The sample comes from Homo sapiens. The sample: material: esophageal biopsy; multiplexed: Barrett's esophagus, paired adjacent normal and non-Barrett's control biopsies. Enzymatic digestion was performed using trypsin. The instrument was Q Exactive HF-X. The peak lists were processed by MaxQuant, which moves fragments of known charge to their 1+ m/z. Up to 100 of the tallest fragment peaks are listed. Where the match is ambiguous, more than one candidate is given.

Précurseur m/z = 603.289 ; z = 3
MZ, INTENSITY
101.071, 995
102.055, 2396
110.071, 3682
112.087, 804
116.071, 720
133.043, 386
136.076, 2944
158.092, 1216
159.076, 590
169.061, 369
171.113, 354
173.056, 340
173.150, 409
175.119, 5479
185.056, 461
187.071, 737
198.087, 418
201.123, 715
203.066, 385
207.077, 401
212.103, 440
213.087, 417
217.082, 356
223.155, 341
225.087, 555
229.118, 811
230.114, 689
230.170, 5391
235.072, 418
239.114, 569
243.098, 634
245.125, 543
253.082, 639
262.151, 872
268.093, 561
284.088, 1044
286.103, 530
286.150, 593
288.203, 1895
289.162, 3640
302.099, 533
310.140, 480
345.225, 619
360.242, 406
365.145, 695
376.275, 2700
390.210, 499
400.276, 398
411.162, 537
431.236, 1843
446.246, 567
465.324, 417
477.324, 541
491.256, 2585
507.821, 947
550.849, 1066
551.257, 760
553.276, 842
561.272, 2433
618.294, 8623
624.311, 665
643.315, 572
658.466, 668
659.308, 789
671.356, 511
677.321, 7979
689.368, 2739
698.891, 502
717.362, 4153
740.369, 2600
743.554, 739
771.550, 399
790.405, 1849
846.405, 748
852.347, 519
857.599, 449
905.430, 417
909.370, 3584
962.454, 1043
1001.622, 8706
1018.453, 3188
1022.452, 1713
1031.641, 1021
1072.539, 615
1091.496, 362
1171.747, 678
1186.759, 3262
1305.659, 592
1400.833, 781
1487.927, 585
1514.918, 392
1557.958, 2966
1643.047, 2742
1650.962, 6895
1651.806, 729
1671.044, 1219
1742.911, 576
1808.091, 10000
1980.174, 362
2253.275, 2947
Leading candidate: [TMT6plex]-SEDGVEGDLGETQSR, 99%
Mods: a TMT 6/10/11-plex tag on the N-terminus
Calculated monoisotopic mass: 1806.8435 Da
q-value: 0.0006
From protein: Neuroblast differentiation-associated protein AHNAK (AHNAK, Q09666)
Protein positions: 135-149
Stretches of unproven order: S1-E2, G10-E11
Annotated peaks: 101.071: Imm-Q, 102.055: Imm-E, 112.087: Imm-R-NH3, 158.092: y1-NH3, 175.119: y1, 230.170: intact tag, 245.125: y2-NH3, 262.151: y2, 284.088: int(EDG-H2O), 302.099: int(EDG), 390.210: y3, 446.246: b2, 491.256: y4, 561.272: b3, 618.294: b4, 659.308: y6-H2O, 677.321: y6, 689.368: a5, 717.362: b5, 790.405: y7, 846.405: b6, 905.430: y8, 962.454: y9, 1018.453: b8, 1091.496: y10